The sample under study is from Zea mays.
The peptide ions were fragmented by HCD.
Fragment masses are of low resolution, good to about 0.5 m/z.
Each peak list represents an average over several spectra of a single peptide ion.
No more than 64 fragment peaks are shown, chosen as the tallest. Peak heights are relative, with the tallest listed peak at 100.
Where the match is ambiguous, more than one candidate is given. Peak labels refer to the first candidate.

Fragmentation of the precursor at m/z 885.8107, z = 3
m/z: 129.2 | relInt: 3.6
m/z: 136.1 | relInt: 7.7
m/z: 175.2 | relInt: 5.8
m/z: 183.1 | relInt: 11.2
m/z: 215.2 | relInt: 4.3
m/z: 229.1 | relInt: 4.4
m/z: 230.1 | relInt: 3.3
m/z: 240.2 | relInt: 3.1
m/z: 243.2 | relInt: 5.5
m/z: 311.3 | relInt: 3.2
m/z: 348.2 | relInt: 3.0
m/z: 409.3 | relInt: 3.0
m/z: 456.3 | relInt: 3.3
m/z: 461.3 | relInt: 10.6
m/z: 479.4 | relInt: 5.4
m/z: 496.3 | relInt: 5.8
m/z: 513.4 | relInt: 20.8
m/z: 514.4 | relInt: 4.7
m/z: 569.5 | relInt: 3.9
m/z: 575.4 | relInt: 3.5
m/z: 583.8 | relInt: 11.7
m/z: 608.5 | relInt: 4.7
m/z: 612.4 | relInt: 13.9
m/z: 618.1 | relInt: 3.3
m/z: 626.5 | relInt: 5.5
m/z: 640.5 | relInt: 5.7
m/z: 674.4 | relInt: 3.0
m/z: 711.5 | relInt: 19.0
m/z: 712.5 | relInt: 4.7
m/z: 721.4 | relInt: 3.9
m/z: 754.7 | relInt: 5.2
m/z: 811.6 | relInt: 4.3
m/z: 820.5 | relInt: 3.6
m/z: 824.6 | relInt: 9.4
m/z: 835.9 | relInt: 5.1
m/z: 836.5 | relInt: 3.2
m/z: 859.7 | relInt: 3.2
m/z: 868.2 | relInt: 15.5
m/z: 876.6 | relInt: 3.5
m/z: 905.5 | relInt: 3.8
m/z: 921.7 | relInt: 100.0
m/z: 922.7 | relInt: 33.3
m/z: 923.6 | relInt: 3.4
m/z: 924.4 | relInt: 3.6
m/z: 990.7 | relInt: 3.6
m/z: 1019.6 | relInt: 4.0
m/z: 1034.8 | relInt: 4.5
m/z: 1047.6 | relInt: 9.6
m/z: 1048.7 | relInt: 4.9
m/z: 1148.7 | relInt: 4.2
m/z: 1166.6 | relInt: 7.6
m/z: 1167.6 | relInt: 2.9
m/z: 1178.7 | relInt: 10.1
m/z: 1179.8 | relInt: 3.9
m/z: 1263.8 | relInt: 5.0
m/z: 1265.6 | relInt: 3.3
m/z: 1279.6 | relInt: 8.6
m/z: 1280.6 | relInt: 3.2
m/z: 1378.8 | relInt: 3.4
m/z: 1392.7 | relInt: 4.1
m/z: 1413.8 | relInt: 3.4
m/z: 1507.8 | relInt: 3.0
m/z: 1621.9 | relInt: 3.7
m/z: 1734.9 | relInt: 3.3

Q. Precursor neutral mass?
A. M = (m/z − 1.00728) × 3 = 2654.410 Da.

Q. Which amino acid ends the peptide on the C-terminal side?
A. R (arginine).

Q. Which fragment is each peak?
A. Imm-Y = 136.1, y1 = 175.2, a2 = 215.2, b2 = 243.2, y8++ = 461.3, y4-NH3 = 496.3, y4 = 513.4, y4 13C = 514.4, b9++ = 583.8, y5 = 612.4, b10++ = 640.5, y6 = 711.5, y6 13C = 712.5, b13++ = 811.6, y7 = 824.6, b14++ = 868.2, b7 = 905.5, y8 = 921.7, y8 13C = 922.7, b8 = 1019.6, y9 = 1034.8, y10 = 1148.7, b9 = 1166.6, b9 13C = 1167.6, y11 = 1263.8, b10 = 1279.6, b10 13C = 1280.6, b11 = 1392.7, b12 = 1507.8, b13 = 1621.9, b14 = 1734.9

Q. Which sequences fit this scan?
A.
* IEDEYRVNM[+15.9949]ILDNLPLVVPIQR (confidence 99%)

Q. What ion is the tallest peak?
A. Peak m/z 921.7 -> y8: the last 8 residues (PLVVPIQR), charge 1+.

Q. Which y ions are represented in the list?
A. y1, y4, y5, y6, y7, y8, y9, y10 and y11.